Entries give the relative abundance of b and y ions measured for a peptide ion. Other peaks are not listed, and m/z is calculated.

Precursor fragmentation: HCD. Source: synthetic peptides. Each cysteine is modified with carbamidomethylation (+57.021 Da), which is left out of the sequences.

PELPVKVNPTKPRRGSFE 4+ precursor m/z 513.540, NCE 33
148.060 5 (y1)
227.103 56 (b2)
340.187 23 (b3)
382.239 4 (b7 2+)
392.216 5 (y10 3+)
424.722 1 (y7 2+)
437.239 5 (b4)
439.261 2 (b8 2+)
463.253 1 (y12 3+)
488.770 2 (y8 2+)
505.951 14 (y13 3+)
536.308 8 (b5)
538.326 2 (b14 3+)
538.974 6 (y14 3+)
539.294 6 (y9 2+)
571.325 100 (y15 3+)
587.820 55 (y10 2+)
609.020 35 (y16 3+)
644.841 49 (y11 2+)
652.034 10 (y17 3+)
664.403 2 (b6)
694.376 46 (y12 2+)
758.423 42 (y13 2+)
807.957 17 (y14 2+)
856.484 20 (y15 2+)

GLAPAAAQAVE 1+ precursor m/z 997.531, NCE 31
148.060 15 (y1)
171.113 13 (b2)
242.150 36 (b3)
247.129 10 (y2)
339.203 31 (b4)
410.240 48 (b5)
446.225 24 (y4)
481.277 100 (b6)
552.314 76 (b7)
680.373 81 (b8)
751.410 81 (b9)
756.389 78 (y8)
827.426 15 (y9)
850.478 21 (b10)

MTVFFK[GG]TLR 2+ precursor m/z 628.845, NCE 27
175.119 9 (y1)
233.095 31 (b2)
288.203 6 (y2)
332.164 14 (b3)
389.251 17 (y3)
389.732 6 (y5 2+)
463.266 19 (y6 2+)
479.232 7 (b4)
512.801 28 (y7 2+)
563.324 9 (y8 2+)
626.301 1 (b5)
631.389 33 (y4)
778.457 65 (y5)
868.439 3 (b6)
925.525 100 (y6)
969.486 1 (b7)
1024.594 43 (y7)
1082.570 1 (b8)
1125.641 15 (y8)

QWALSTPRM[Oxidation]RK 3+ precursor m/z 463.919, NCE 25
315.145 3 (b2)
352.205 2 (y5 2+)
402.729 8 (y6 2+)
446.245 69 (y7 2+)
502.787 51 (y8 2+)
538.306 100 (y9 2+)
631.345 9 (y10 2+)

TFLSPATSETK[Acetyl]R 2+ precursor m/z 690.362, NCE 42
175.119 56 (y1)
249.123 100 (b2)
345.224 9 (y2)
362.207 6 (b3)
446.272 24 (y3)
575.315 9 (y4)
662.347 28 (y5)
763.394 37 (y6)
834.432 30 (y7)
931.484 73 (y8)
1018.516 26 (y9)
1131.600 14 (y10)